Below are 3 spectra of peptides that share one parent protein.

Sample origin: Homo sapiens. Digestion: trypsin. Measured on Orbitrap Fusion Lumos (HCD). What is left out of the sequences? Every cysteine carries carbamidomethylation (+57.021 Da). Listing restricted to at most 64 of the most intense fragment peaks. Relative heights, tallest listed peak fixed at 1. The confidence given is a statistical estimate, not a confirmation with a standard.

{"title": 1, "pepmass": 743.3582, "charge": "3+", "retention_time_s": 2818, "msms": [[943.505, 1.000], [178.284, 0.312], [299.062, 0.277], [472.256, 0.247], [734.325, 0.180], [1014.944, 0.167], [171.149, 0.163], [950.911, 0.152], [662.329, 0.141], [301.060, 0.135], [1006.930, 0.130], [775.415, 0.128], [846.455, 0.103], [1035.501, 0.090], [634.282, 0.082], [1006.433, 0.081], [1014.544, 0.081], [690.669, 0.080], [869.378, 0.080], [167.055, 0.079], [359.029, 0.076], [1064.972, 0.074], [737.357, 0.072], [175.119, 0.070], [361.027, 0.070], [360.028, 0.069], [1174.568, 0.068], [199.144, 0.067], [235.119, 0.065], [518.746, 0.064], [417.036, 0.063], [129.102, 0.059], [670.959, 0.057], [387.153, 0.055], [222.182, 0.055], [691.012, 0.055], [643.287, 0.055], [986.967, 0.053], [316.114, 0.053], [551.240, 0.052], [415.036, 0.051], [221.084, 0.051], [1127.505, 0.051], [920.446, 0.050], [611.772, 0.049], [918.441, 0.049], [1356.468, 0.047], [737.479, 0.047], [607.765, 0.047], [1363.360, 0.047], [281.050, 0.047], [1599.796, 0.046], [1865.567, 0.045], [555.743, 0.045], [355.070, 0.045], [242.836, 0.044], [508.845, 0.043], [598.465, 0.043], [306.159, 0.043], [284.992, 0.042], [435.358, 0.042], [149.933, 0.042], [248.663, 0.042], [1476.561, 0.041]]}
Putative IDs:
- GTPHFKEEQCAPALNLEMR: 99%
Identified fragments: y1 = 175.119, y2 = 306.159, y5 = 662.329, y6 = 775.415, y7 = 846.455, y8 = 943.505, y8 2+ = 472.256, y9 = 1014.544, y10 = 1174.568, y15 2+ = 918.441, y16 2+ = 986.967, y17 2+ = 1035.501, y17 3+ = 690.669, b10 2+ = 607.765, b11 2+ = 643.287, b9-H2O 2+ = 518.746, b11-H2O 2+ = 634.282, p-H2O 3+ = 737.357, int. EEQ = 387.153

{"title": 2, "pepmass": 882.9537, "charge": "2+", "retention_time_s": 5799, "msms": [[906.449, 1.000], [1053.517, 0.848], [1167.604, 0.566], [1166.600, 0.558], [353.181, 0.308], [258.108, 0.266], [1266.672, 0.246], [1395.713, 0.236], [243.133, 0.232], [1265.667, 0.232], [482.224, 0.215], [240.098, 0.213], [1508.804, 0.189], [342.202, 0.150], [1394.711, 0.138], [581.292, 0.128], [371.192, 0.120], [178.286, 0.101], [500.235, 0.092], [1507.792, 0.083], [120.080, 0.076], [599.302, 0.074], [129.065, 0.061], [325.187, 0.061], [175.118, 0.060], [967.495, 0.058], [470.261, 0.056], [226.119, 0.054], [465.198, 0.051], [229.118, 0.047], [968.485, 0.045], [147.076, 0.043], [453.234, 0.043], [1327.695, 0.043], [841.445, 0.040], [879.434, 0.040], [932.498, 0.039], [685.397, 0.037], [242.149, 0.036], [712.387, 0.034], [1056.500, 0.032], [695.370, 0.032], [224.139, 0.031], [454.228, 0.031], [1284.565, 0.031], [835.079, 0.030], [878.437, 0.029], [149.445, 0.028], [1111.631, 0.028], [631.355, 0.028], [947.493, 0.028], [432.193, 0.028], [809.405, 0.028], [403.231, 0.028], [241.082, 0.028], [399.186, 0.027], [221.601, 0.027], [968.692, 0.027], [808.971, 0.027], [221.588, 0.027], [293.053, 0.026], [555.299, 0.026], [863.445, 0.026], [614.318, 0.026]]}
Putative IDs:
- EQLEVLFPFCVVER: 99%
Identified fragments: y1 = 175.118, y3 = 403.231, y7 = 906.449, y8 = 1053.517, y9 = 1166.600, y10 = 1265.667, y11 = 1394.711, y12 = 1507.792, b2 = 258.108, b3 = 371.192, b4 = 500.235, b5 = 599.302, b6 = 712.387, b2-H2O = 240.098, b2-NH3 = 241.082, b3-H2O = 353.181, b4-H2O = 482.224, b5-H2O = 581.292, b7-H2O = 841.445, int. EV = 229.118, int. QL = 242.149, int. LE = 243.133, int. LEV = 342.202, int. QLEV = 470.261, imm F = 120.080, y9 M+1 = 1167.604, y10 M+1 = 1266.672

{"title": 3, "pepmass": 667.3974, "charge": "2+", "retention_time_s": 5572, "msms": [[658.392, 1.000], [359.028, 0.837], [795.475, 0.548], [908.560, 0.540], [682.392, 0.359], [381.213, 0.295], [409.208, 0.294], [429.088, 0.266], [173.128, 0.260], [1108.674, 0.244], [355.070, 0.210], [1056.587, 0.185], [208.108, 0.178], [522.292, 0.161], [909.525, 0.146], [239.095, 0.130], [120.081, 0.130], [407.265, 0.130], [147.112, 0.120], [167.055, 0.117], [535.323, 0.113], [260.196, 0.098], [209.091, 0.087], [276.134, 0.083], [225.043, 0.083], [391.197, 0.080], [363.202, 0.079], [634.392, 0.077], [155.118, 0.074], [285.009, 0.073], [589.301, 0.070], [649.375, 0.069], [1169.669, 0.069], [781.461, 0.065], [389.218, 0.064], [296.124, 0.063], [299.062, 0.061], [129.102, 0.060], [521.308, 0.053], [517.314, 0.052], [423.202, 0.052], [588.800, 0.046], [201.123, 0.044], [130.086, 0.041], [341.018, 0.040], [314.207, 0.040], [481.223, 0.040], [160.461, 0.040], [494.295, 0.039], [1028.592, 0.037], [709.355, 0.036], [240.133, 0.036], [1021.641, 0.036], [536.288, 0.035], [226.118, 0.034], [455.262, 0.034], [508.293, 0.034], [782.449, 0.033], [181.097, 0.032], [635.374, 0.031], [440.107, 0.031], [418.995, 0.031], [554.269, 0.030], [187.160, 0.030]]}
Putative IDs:
- QPSILLFQFIK: 99%
Identified fragments: y1 = 147.112, y2 = 260.196, y3 = 407.265, y4 = 535.323, y5 = 682.392, y6 = 795.475, y7 = 908.560, y8 = 1021.641, y9 = 1108.674, b2 = 226.118, y1-H2O = 129.102, y1-NH3 = 130.086, y4-H2O = 517.314, b2-H2O = 208.108, b2-NH3 = 209.091, b3-NH3 = 296.124, b4-NH3 = 409.208, b5-H2O = 521.308, b5-NH3 = 522.292, b6-H2O = 634.392, b6-NH3 = 635.374, b7-H2O = 781.461, b7-NH3 = 782.449, b8-H2O = 909.525, b9-H2O = 1056.587, b10-H2O = 1169.669, p-H2O 2+ = 658.392, int. SI-CO = 173.128, int. SI = 201.123, int. FQ = 276.134, int. SIL = 314.207, int. LFQ = 389.218, int. FQF = 423.202, int. LFQF = 536.288, imm F = 120.081

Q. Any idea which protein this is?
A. Guanine nucleotide exchange factor subunit RIC1 (RIC1, Q4ADV7).

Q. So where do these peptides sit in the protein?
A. GTPHFKEEQCAPALNLEMR (118-136), QPSILLFQFIK (397-407), EQLEVLFPFCVVER (809-822).

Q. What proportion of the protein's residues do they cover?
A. 44 of the 1423 residues, or 3%.